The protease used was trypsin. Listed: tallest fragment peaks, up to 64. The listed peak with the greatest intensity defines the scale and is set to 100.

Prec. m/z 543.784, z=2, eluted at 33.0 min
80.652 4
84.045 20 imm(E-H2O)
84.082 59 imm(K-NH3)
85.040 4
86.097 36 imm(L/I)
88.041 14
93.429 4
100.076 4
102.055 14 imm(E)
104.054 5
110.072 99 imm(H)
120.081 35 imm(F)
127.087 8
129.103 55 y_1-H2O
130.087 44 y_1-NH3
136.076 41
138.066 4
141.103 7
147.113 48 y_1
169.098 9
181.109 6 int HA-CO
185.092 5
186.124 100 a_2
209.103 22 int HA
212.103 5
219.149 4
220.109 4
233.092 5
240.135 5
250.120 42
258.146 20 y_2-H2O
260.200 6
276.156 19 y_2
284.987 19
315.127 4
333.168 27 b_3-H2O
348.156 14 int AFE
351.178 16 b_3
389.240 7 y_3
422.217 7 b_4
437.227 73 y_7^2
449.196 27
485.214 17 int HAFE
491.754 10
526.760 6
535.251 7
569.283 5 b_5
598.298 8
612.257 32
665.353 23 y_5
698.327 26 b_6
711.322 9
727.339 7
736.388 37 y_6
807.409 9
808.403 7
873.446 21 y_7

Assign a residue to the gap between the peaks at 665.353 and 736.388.
The gap is 71.035, which matches alanine (A), residue mass 71.037.

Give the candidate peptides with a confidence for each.
NVHAFEIEK
Match probability: 99%

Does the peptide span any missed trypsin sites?
Zero missed sites.

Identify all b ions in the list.
b3, b4, b5 and b6.

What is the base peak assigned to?
It is a_2 at m/z 186.124: the first 2 residues (NV), charge 1+, minus CO.

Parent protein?
Probable septum site-determining protein MinC (minC, O25693, Helicobacter pylori), residues 8 to 16.